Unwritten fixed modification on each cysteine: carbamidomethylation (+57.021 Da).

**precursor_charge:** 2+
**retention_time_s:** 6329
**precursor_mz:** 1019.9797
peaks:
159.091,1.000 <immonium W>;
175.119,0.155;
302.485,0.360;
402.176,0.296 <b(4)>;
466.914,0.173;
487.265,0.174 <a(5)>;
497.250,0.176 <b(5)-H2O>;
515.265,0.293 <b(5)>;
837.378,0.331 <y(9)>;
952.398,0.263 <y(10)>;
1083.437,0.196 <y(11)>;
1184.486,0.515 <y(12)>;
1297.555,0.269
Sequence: SGAWLVQLTMN[+0.9840]GDGADAFGK
Confidence in the match: 90%
Modified residues: deamidation on N11
Calculated mass: 2037.9466 Da
Precursor mass error: -0.9 ppm
Explained intensity: 77%
Cleavages seen: 6 of 19
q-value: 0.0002
Protein match: Protein translocase subunit SecD (secD, A0ACD4BAY9)
Location: 240-259
Residues the ladder does not order: S1-W4, V6-L8, G12-K20

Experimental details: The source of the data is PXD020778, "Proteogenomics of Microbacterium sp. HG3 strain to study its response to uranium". Material from Microbacterium sp. was analysed. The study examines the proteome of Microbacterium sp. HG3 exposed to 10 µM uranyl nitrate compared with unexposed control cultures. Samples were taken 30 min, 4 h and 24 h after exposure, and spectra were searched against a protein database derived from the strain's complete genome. Recorded for this sample: strain: HG3. enzyme=trypsin. Spectrometer: Q Exactive HF.